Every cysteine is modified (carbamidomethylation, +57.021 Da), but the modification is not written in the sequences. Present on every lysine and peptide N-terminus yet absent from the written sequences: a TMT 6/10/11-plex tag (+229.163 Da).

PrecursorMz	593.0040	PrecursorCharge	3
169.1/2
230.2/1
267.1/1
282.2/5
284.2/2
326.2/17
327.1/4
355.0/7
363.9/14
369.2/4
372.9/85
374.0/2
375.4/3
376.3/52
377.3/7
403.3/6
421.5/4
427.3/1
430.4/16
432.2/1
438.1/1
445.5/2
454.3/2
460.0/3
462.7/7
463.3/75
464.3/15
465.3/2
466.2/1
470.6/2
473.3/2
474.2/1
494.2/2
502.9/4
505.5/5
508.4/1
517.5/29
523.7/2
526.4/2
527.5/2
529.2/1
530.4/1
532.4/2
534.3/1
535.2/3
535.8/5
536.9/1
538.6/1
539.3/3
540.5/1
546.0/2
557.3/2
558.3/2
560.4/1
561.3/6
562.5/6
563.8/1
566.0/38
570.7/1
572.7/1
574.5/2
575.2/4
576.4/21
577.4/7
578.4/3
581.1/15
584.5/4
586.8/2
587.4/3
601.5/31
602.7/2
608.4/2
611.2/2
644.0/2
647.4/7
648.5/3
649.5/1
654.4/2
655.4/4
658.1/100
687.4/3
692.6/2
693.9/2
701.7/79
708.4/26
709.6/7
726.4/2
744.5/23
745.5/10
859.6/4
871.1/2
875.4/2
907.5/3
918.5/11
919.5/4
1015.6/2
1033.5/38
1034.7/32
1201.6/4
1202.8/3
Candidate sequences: {"MAEFPLDPALSK": "99%"}
Chemical formula: C76[13C]8H135N15[15N]2O22S | Error: +0.2 ppm | Intensity explained: 74% | Bond coverage: 8 of 11 | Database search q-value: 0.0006 | Organism: Paratrimastix pyriformis | Neutral mass: 1775.990 Da | Order not fixed by the main ion series: M1-E3, P5-L6
Interpreted peaks: y1 (376.3); y2 (463.3); y3 (576.4); y4 (647.4); y5 (744.5); y5^2 (372.9); y6 (859.6); y6^2 (430.4); b3 (561.3); b4 (708.4); b6 (918.5); b7 (1033.5); b7^2 (517.5); b8^2 (566.0); b9 (1201.6); b9^2 (601.5); b10^2 (658.1); b11^2 (701.7); y5-18^2 (363.9); y1 M+1 (377.3); y2 M+1 (464.3); y3 M+1 (577.4); y4 M+1 (648.5); y5 M+1 (745.5); b6 M+1 (919.5); b9 M+1 (1202.8)

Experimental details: Source organism: Paratrimastix pyriformis. Experimental condition: material: cells; tmt channels: differential centrifugation subcellular fractions (LOPIT). Enzyme used for proteolysis: trypsin. Data were collected with CID fragmentation on Orbitrap Fusion. Fragment masses are of low resolution, good to about 0.5 m/z.